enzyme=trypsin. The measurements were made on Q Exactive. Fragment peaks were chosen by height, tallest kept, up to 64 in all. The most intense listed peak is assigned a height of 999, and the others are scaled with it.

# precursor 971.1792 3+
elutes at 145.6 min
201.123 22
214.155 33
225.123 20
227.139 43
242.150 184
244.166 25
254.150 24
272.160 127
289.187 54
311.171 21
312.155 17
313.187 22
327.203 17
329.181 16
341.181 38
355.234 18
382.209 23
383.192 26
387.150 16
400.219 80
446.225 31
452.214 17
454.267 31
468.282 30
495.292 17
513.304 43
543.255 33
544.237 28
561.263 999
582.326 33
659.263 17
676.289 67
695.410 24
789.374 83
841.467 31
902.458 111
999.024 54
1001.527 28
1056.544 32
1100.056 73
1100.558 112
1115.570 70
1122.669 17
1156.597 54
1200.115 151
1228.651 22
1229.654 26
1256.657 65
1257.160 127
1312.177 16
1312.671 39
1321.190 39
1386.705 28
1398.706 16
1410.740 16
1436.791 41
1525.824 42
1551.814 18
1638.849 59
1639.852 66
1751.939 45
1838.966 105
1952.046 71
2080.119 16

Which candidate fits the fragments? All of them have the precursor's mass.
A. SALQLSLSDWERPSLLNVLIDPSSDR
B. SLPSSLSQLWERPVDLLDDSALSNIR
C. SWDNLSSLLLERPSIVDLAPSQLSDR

A, peptide SALQLSLSDWERPSLLNVLIDPSSDR.

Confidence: 0.99
Fragment annotation: y5 561.263, int LQ 242.150, y21++ 1200.115, y22++ isotope 1257.160, b3 272.160, y19++ isotope 1100.558, y8 902.458, y7 789.374, b4 400.219, y19++ 1100.056, y10 1115.570, y6 676.289, y22++ 1256.657, y17++ 999.024, y20++ 1156.597, b5 513.304, y14 1525.824, y23-NH3++ isotope 1312.671, y5-H2O 543.255, int LQ-CO 214.155, b6-H2O 582.326, y18++ 1056.544, y15++ 841.467, y5-NH3 544.237, y9 1001.527, b12 1386.705, b4-NH3 383.192, y11 isotope 1229.654, a3 244.166, b7-H2O 695.410, b3-H2O 254.150, b4-H2O 382.209, y11 1228.651, int ALQ 313.187, int LS 201.123, int QLS-H2O 311.171, int LQL 355.234, int LNV 327.203, b5-H2O 495.292, y6-NH3 659.263, y23-NH3++ 1312.177, int QLS 329.181, int DPSS 387.150